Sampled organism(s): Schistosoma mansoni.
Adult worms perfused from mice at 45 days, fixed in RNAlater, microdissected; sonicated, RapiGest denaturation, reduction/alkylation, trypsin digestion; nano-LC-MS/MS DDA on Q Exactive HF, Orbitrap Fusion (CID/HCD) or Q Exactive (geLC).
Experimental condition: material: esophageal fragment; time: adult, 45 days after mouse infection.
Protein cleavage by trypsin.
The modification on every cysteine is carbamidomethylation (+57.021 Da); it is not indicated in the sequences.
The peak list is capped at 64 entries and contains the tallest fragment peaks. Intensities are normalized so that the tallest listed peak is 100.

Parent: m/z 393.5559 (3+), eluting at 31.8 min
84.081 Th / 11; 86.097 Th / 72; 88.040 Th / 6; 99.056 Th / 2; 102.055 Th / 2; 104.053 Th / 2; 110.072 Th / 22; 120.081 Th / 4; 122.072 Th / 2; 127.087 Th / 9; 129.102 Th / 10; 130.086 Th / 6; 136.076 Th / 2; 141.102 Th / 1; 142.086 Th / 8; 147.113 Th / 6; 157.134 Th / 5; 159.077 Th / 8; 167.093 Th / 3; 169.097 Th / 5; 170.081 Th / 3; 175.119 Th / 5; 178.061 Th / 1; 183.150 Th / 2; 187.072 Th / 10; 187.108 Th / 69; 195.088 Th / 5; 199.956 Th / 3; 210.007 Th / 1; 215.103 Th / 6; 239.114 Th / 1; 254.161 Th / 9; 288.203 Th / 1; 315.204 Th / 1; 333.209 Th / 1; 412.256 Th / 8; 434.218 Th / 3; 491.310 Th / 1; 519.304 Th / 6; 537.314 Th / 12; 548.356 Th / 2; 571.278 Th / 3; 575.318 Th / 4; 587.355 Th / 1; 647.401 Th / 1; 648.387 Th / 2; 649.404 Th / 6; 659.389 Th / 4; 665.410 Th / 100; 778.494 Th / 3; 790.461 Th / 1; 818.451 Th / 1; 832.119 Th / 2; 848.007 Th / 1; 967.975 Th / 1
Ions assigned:
- 147.113: y1
- 315.204: y3
- 412.256: y4
- 665.410: y6
- 333.209: y6 2+
- 778.494: y7
- 215.103: b2
- 129.102: y1-H2O
- 130.086: y1-NH3
- 648.387: y6-NH3
- 88.040: a1
- 187.108: a2
- 141.102: internal-PA-CO
- 159.077: internal-DA-CO
- 169.097: internal-PA
- 187.072: internal-DA
- 254.161: internal-PR
- 519.304: internal-PRPPA
- 84.081: immonium K-NH3
- 86.097: immonium L/I
Best candidate: DVDAIPRPPAK (99%)
Elemental formula: C52H87N15O16 | Error: +0.3 ppm | Share of listed intensity explained: 73% | Backbone bonds with an ion: 6 of 10 | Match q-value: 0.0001 | Neutral mass: 1177.646 Da | Residues whose order the peaks leave open: D1-V2, D3-A4, P6-R7, P9-A10